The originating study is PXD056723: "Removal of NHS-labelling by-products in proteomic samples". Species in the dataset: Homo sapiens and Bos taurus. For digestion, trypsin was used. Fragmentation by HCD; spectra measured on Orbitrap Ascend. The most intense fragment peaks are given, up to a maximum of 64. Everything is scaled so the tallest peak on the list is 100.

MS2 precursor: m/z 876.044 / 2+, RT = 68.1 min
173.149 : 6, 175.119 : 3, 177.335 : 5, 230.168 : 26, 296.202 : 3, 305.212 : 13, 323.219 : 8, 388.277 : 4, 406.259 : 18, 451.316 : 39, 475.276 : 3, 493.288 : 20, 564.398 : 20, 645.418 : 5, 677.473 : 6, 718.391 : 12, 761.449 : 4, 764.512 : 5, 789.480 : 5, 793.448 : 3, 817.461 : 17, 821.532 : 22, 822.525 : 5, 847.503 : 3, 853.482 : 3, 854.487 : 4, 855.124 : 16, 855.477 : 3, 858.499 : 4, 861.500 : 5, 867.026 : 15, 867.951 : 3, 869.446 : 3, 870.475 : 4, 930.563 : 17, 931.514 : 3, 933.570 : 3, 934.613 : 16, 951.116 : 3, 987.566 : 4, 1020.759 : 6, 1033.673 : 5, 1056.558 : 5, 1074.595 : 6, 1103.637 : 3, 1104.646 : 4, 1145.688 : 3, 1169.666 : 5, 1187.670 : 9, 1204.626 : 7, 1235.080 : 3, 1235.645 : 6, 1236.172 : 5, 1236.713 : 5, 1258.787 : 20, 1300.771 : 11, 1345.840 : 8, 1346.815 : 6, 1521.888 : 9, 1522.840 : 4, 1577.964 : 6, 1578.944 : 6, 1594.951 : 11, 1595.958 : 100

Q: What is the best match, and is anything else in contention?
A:
* (tmtpro)-TSPQVLGSILK(tmtpro), 99%

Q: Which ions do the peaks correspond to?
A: whole tag at 305.212, b1 at 406.259, y1 at 451.316, b2-18 at 475.276, b2 at 493.288, y2 at 564.398, y3 at 677.473, b4 at 718.391, y4 at 764.512, b5 at 817.461, y5 at 821.532, p-18^2+ at 867.026, b6 at 930.563, y6 at 934.613, b7 at 987.566, y7 at 1033.673, b8 at 1074.595, b9-18 at 1169.666, b9 at 1187.670, y9 at 1258.787, b10 at 1300.771, y10 at 1345.840

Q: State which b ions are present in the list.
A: b1, b2, b4, b5, b6, b7, b8, b9 and b10.